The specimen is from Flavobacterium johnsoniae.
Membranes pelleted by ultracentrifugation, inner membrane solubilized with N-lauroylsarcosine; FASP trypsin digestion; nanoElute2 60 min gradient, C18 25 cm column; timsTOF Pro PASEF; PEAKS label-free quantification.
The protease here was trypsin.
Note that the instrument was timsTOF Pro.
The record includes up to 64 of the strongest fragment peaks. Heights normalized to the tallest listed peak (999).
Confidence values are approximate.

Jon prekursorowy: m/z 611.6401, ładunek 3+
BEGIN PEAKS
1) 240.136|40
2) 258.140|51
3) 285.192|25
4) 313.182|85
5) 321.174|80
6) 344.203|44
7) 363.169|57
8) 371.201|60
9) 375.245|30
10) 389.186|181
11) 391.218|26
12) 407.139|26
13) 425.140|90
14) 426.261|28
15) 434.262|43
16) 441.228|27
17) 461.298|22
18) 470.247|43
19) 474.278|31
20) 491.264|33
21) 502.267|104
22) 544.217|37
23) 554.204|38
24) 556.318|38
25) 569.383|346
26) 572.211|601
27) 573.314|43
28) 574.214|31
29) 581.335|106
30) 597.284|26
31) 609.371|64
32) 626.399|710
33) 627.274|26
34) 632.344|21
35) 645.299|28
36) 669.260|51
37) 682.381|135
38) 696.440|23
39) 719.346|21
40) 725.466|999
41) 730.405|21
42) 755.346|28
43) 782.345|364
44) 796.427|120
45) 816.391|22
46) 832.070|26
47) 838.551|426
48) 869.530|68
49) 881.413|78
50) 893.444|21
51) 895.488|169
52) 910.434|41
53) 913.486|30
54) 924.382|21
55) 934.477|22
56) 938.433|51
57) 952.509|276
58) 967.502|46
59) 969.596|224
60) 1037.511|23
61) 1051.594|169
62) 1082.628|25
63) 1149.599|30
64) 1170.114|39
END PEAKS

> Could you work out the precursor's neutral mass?
Subtract 1.00728 from the m/z and multiply the result by 3: 1831.898 Da.

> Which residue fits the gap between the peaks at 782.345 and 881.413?
Observed 99.068, residue mass 99.068, matched to valine (V).

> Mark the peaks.
321.17 -> y3; 434.26 -> y4; 581.34 -> y5; 682.38 -> y6; 796.43 -> y7; 895.49 -> y8; 952.51 -> y9; 1051.59 -> y10; 425.14 -> b4; 572.21 -> b5; 669.26 -> b6; 782.35 -> b7; 881.41 -> b8; 938.43 -> b9; 1037.51 -> b10; 407.14 -> b4-18; 554.20 -> b5-18; 544.22 -> a5; 363.17 -> internal NTF

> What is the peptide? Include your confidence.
{"HN(deam)GDFPIVGVNTFLSSK": "95%"}

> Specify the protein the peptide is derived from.
Fused isobutyryl-CoA mutase (icmF, A0A1J7CIH4), residues 1046 to 1062.

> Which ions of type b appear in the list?
b4, b5, b6, b7, b8, b9 and b10.